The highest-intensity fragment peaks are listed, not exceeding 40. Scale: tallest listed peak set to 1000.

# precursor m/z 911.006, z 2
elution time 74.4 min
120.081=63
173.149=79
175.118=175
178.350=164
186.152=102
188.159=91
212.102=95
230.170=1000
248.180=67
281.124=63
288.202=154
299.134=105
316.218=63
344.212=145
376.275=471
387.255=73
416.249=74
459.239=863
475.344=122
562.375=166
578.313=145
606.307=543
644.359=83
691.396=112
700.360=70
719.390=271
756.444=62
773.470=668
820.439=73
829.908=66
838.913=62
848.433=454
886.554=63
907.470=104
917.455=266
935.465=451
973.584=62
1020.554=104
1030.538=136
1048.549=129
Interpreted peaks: 376.275 [y1 +K[TMT6plex]]; 475.344 [y2 +V]; 562.375 [y3 +S]; 773.470 [y5 +PN]; 886.554 [y6 +L]; 973.584 [y7 +S]; 344.212 [b1 +[TMT6plex]-N]; 459.239 [b2 +D]; 606.307 [b3 +F]; 719.390 [b4 +I]; 848.433 [b5 +E]; 935.465 [b6 +S]; 1048.549 [b7 +L]; 756.444 [y5-NH3]; 917.455 [b6-H2O]; 1030.538 [b7-H2O]; 316.218 [a1]; 578.313 [a3]; 691.396 [a4]; 820.439 [a5]; 907.470 [a6]; 1020.554 [a7]; 212.102 [internal PN]; 281.124 [internal PNS-H2O]; 299.134 [internal PNS]; 120.081 [F immonium]; 230.170 [cleaved tag]
Candidate peptides:
* [TMT6plex]-NDFIESLPNSVK[TMT6plex]: near certain
Mods: a TMT 6/10/11-plex tag on the N-terminus and a TMT 6/10/11-plex tag on K12
Elemental formula: C76[13C]8H135N17[15N]2O25
Calculated mass: 1820.0086 Da
Matched intensity: 84%
Backbone bonds with an ion: 10 of 11
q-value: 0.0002
Taxon: Homo sapiens
Precursor neutral mass: 1819.997 Da

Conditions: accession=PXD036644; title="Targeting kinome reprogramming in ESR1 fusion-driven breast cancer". Organisms in this study: Homo sapiens and Mus musculus. Cryo-pulverized tumors lysed in 8M urea, LysC/trypsin digested, TMT11 labelled, high-pH RP fractionated (96 to 25 fractions); Fe-NTA phosphopeptide enrichment; Easy-nLC 1200 with Orbitrap Fusion Lumos, HCD. Recorded for this sample: material: patient-derived xenograft tumor; clinical group: ER-positive breast cancer; fraction: 05. Cleaved with trypsin. Frag. method: HCD.